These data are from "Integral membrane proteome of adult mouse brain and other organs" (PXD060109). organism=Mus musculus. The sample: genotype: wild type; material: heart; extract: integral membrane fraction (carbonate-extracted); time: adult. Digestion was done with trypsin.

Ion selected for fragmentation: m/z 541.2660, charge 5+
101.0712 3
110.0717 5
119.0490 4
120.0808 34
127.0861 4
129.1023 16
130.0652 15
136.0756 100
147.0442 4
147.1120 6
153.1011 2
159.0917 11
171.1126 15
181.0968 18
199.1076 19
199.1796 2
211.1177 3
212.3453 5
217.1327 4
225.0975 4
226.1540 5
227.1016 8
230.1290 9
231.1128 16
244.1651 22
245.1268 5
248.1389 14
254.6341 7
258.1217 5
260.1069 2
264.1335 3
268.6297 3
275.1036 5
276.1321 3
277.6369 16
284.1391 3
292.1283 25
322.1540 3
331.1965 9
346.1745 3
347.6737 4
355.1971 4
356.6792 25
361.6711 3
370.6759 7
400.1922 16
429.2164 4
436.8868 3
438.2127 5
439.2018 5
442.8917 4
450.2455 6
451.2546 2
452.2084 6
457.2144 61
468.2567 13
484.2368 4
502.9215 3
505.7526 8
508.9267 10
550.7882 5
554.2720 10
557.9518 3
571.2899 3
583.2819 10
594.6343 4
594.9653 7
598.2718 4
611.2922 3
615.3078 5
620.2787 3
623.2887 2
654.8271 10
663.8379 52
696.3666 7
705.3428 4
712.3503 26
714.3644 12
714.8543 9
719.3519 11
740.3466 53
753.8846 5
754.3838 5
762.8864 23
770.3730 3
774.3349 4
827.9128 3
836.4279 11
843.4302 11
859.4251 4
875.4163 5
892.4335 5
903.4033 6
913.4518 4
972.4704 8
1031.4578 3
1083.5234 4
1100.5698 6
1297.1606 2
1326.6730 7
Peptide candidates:
1. ARGDGPWYQFPTPEKEFIDHSPK - 0.99
Bonds covered: 19 of 22 | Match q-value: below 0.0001 | Protein's organism: Mus musculus | Measured neutral mass: 2701.294 Da | Residues whose order the peaks leave open: A1-D4
Peaks accounted for:
- immonium Y, 136.0756
- b5, 457.2144
- b7, 740.3466
- y11++, 663.8379
- immonium F, 120.0808
- a7, 712.3503
- int(YQ), 292.1283
- y13++, 762.8864
- y2, 244.1651
- int(PT), 199.1076
- int(PT-H2O), 181.0968
- b6++, 277.6369
- y1-H2O, 129.1023
- b4, 400.1922
- int(PT-CO), 171.1126
- int(QF-CO), 248.1389
- y4, 468.2567
- y12++, 714.3644
- immonium W, 159.0917
- y14++, 836.4279
- y7, 843.4302
- y13+++, 508.9267
- b6, 554.2720
- y5, 583.2819
- y11-H2O++, 654.8271
- y3, 331.1965
- int(PE), 227.1016
- y8, 972.4704
- b7++, 370.6759
- y6, 696.3666
- y11, 1326.6730
- y1, 147.1120
- y4-H2O, 450.2455
- b8, 903.4033
- b8++, 452.2084
- y9, 1100.5698
- y13-H2O++ isotope, 754.3838
- int(FP), 245.1268
- y2-H2O, 226.1540
- y9++, 550.7882
- a8, 875.4163
- y13-H2O++, 753.8846
- b5-H2O, 439.2018
- y10++, 615.3078
- immonium H, 110.0717
- int(PEKE), 484.2368
- y11+++, 442.8917
- int(PEK), 355.1971
- int(HS), 225.0975
- int(FP-CO), 217.1327
- a5, 429.2164
- y14-NH3++, 827.9128
- b7-H2O++, 361.6711
- b6-H2O++, 268.6297
- immonium Q, 101.0712
- int(YQ-CO), 264.1335
- y14+++, 557.9518
- b2-NH3, 211.1177
- int(PW), 284.1391
- int(FPT), 346.1745
- int(QF), 276.1321
- b9, 1031.4578